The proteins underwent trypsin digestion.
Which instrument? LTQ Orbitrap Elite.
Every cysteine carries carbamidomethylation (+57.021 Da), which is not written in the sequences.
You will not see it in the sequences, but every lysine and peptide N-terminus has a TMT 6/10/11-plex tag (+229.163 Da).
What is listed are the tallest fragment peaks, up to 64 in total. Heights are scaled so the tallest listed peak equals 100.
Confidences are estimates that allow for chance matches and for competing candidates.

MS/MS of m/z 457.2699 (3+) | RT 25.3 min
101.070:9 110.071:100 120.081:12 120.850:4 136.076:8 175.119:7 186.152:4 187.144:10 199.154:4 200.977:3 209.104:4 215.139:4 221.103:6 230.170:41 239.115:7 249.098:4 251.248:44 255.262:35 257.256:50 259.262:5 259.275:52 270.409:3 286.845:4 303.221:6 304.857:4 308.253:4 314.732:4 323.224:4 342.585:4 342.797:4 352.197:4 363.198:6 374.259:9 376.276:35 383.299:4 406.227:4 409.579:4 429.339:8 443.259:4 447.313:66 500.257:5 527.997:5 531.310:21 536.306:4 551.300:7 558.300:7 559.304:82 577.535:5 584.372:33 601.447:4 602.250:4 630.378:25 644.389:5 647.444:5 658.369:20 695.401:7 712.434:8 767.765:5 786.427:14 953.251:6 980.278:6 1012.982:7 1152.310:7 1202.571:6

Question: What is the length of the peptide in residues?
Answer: It contains 8 residues.

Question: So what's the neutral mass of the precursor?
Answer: Take the m/z, subtract 1.00728, multiply what remains by 3, and you get 1368.788 Da.

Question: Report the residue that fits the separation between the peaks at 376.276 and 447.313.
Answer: Gap 71.037: alanine (A), residue mass 71.037.

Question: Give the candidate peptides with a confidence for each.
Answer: TNNVQHAK (prob. 99%)

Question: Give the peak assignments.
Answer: immonium Q 101.070 | immonium H 110.071 | internal-HA 209.104 | whole tag 230.170 | a1 303.221 | y1 376.276 | y2 447.313 | a3 531.310 | b3 559.304 | y3 584.372 | a4 630.378 | b4 658.369 | y4-NH3 695.401 | y4 712.434 | b5 786.427

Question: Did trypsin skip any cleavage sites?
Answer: None were missed.

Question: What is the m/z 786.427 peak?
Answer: The signal at m/z 786.427 corresponds to b5, namely the first 5 residues (TNNVQ), charge 1+.